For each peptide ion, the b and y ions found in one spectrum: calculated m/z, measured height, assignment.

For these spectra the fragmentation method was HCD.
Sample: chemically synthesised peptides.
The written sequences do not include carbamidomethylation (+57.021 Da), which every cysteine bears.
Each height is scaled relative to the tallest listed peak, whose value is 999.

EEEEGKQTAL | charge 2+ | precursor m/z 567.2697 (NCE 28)
{132.102, 999} (y(1))
{203.139, 646} (y(2))
{259.092, 907} (b(2))
{304.187, 87} (y(3))
{373.706, 18} (y(7)++)
{388.135, 151} (b(3))
{415.680, 16} (b(7)++)
{432.245, 86} (y(4))
{438.227, 40} (y(8)++)
{466.204, 147} (b(8)++)
{501.722, 94} (b(9)++)
{502.748, 18} (y(9)++)
{517.178, 70} (b(4))
{560.340, 137} (y(5))
{574.199, 42} (b(5))
{617.362, 928} (y(6))
{702.294, 68} (b(6))
{746.404, 560} (y(7))
{830.353, 129} (b(7))
{875.447, 716} (y(8))
{931.400, 225} (b(8))
{1002.437, 196} (b(9))
{1004.490, 32} (y(9))

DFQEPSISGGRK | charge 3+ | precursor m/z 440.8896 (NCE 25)
{147.113, 11} (y(1))
{252.648, 96} (y(5)++)
{263.103, 268} (b(2))
{303.214, 4} (y(2))
{309.190, 31} (y(6)++)
{352.706, 50} (y(7)++)
{360.235, 19} (y(3))
{391.161, 90} (b(3))
{401.233, 999} (y(8)++)
{417.257, 141} (y(4))
{465.754, 390} (y(9)++)
{504.289, 537} (y(5))
{520.204, 74} (b(4))
{529.783, 820} (y(10)++)
{603.317, 20} (y(11)++)
{617.373, 76} (y(6))
{704.289, 27} (b(6))
{704.405, 89} (y(7))
{801.458, 462} (y(8))
{817.373, 7} (b(7))
{930.500, 5} (y(9))

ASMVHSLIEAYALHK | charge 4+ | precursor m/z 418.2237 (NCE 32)
{147.113, 240} (y(1))
{159.076, 261} (b(2))
{199.132, 18} (y(3)++)
{234.650, 79} (y(4)++)
{284.172, 999} (y(2))
{316.182, 117} (y(5)++)
{351.700, 85} (y(6)++)
{389.185, 22} (b(4))
{397.256, 417} (y(3))
{427.903, 25} (y(11)+++)
{468.293, 752} (y(4))
{472.764, 21} (y(8)++)
{484.747, 21} (b(9)++)
{526.244, 52} (b(5))
{529.306, 21} (y(9)++)
{631.356, 599} (y(5))
{637.316, 466} (b(12)++)
{641.351, 64} (y(11)++)
{702.393, 505} (y(6))
{726.360, 115} (b(7))
{831.436, 354} (y(7))
{839.444, 87} (b(8))
{944.520, 54} (y(8))
{968.487, 125} (b(9))
{1057.604, 34} (y(9))
{1144.636, 38} (y(10))

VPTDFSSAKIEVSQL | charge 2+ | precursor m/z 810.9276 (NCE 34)
{132.102, 151} (y(1))
{197.128, 999} (b(2))
{260.160, 348} (y(2))
{298.176, 174} (b(3))
{347.193, 329} (y(3))
{413.203, 517} (b(4))
{446.261, 54} (y(4))
{467.237, 47} (b(9)++)
{523.779, 48} (b(10)++)
{560.271, 243} (b(5))
{575.304, 51} (y(5))
{588.301, 226} (b(11)++)
{637.835, 57} (b(12)++)
{647.304, 112} (b(6))
{681.351, 40} (b(13)++)
{734.336, 65} (b(7))
{745.380, 21} (b(14)++)
{761.393, 67} (y(14)++)
{805.373, 333} (b(8))
{816.483, 161} (y(7))
{887.520, 92} (y(8))
{933.468, 217} (b(9))
{974.552, 136} (y(9))
{1046.552, 210} (b(10))
{1061.584, 216} (y(10))
{1175.594, 495} (b(11))
{1208.652, 113} (y(11))
{1274.663, 114} (b(12))
{1323.679, 115} (y(12))
{1361.695, 43} (b(13))
{1424.727, 166} (y(13))
{1521.780, 36} (y(14))

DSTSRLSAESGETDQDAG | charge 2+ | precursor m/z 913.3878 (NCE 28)
{147.076, 96} (y(2))
{262.103, 111} (y(3))
{390.162, 181} (y(4))
{505.189, 118} (y(5))
{547.247, 283} (b(5))
{606.237, 199} (y(6))
{660.331, 242} (b(6))
{661.297, 138} (b(13)++)
{718.810, 112} (b(14)++)
{747.363, 450} (b(7))
{782.840, 131} (b(15)++)
{792.301, 99} (y(8))
{818.400, 661} (b(8))
{840.353, 223} (b(16)++)
{875.872, 277} (b(17)++)
{879.333, 160} (y(9))
{947.443, 999} (b(9))
{1034.475, 368} (b(10))
{1091.496, 223} (b(11))
{1220.539, 518} (b(12))
{1321.587, 291} (b(13))
{1436.614, 164} (b(14))

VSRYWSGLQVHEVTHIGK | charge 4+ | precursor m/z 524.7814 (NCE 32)
{147.113, 254} (y(1))
{159.113, 58} (y(3)++)
{187.108, 54} (b(2))
{204.134, 235} (y(2))
{307.503, 22} (y(8)+++)
{317.218, 136} (y(3))
{343.209, 63} (b(3))
{346.679, 64} (b(5)++)
{390.195, 47} (b(6)++)
{420.907, 20} (y(11)+++)
{454.277, 43} (y(4))
{460.751, 215} (y(8)++)
{506.272, 105} (b(4))
{510.285, 112} (y(9)++)
{539.277, 27} (b(9)++)
{555.325, 74} (y(5))
{574.315, 76} (y(10)++)
{585.306, 30} (y(15)+++)
{630.857, 59} (y(11)++)
{637.339, 113} (y(16)+++)
{654.393, 94} (y(6))
{657.341, 55} (b(11)++)
{659.367, 302} (y(12)++)
{666.350, 999} (y(17)+++)
{692.352, 106} (b(5))
{702.883, 332} (y(13)++)
{721.862, 68} (b(12)++)
{783.436, 152} (y(7))
{821.920, 22} (b(14)++)
{836.405, 106} (b(7))
{877.455, 21} (y(15)++)
{920.495, 165} (y(8))
{949.489, 43} (b(8))
{1019.563, 71} (y(9))
{1077.548, 46} (b(9))

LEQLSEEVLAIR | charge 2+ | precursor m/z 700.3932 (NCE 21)
{175.119, 205} (y(1))
{243.134, 235} (b(2))
{288.203, 177} (y(2))
{359.240, 389} (y(3))
{371.193, 564} (b(3))
{458.759, 8} (y(8)++)
{472.324, 279} (y(4))
{484.277, 319} (b(4))
{571.309, 134} (b(5))
{571.393, 141} (y(5))
{579.330, 802} (y(10)++)
{643.851, 93} (y(11)++)
{829.478, 312} (y(7))
{916.510, 999} (y(8))
{928.462, 172} (b(8))
{1029.594, 476} (y(9))
{1041.546, 172} (b(9))
{1112.583, 110} (b(10))
{1157.652, 240} (y(10))
{1225.667, 91} (b(11))
{1286.695, 6} (y(11))

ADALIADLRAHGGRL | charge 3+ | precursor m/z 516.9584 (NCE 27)
{132.102, 2} (y(1))
{187.071, 135} (b(2))
{258.108, 318} (b(3))
{270.156, 2} (y(5)++)
{371.193, 150} (b(4))
{383.725, 20} (y(7)++)
{402.246, 8} (y(4))
{440.267, 277} (y(8)++)
{484.277, 32} (b(5))
{497.781, 106} (y(9)++)
{505.785, 1} (b(10)++)
{533.299, 737} (y(10)++)
{539.305, 5} (y(5))
{555.314, 4} (b(6))
{574.315, 2} (b(11)++)
{589.841, 999} (y(11)++)
{610.342, 7} (y(6))
{646.383, 289} (y(12)++)
{670.341, 2} (b(7))
{681.902, 280} (y(13)++)
{739.415, 89} (y(14)++)

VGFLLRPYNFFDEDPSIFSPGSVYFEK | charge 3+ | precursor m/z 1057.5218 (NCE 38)
{147.113, 410} (y(1))
{157.097, 592} (b(2))
{276.155, 359} (y(2))
{304.166, 653} (b(3))
{417.250, 333} (b(4))
{423.224, 599} (y(3))
{530.334, 115} (b(5))
{586.287, 999} (y(4))
{685.356, 228} (y(5))
{686.435, 681} (b(6))
{772.388, 145} (y(6))
{829.409, 319} (y(7))
{926.462, 931} (y(8))
{946.551, 109} (b(8))
{1013.494, 516} (y(9))
{1060.594, 553} (b(9))
{1160.562, 245} (y(10))
{1207.662, 201} (b(10))
{1354.731, 120} (b(11))
{1457.731, 77} (y(13))
{1469.758, 501} (b(12))
{1598.800, 145} (b(13))
{1713.827, 447} (b(14))

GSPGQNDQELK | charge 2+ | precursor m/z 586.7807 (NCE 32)
{145.061, 25} (b(2))
{147.113, 74} (y(1))
{260.197, 86} (y(2))
{299.135, 3} (b(4))
{389.239, 18} (y(3))
{427.194, 2} (b(5))
{437.717, 7} (y(7)++)
{514.754, 999} (y(9)++)
{517.298, 63} (y(4))
{558.270, 20} (y(10)++)
{632.325, 36} (y(5))
{746.368, 100} (y(6))
{874.427, 57} (y(7))
{931.448, 257} (y(8))
{1028.501, 82} (y(9))

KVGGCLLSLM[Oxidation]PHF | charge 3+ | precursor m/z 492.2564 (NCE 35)
{166.086, 189} (y(1))
{228.171, 29} (b(2))
{251.626, 46} (b(5)++)
{274.120, 23} (y(4)++)
{285.192, 12} (b(3))
{303.145, 441} (y(2))
{308.168, 21} (b(6)++)
{330.662, 40} (y(5)++)
{342.214, 41} (b(4))
{400.198, 999} (y(3))
{408.226, 29} (b(8)++)
{430.720, 7} (y(7)++)
{502.244, 688} (b(5))
{547.233, 125} (y(4))
{615.328, 706} (b(6))
{660.317, 94} (y(5))
{728.412, 79} (b(7))
{747.349, 431} (y(6))
{815.444, 40} (b(8))
{860.433, 68} (y(7))
{928.528, 20} (b(9))

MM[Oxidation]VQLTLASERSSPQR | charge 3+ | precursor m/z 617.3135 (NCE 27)
{175.119, 23} (y(1))
{279.083, 258} (b(2))
{378.152, 70} (b(3))
{473.739, 18} (y(8)++)
{506.210, 26} (b(4))
{509.257, 27} (y(9)++)
{565.799, 53} (y(10)++)
{616.323, 198} (y(11)++)
{619.294, 13} (b(5))
{672.865, 293} (y(12)++)
{720.342, 5} (b(6))
{736.894, 528} (y(13)++)
{786.429, 999} (y(14)++)
{838.411, 5} (b(15)++)
{859.946, 105} (y(15)++)
{991.495, 9} (b(9))
{1120.538, 6} (b(10))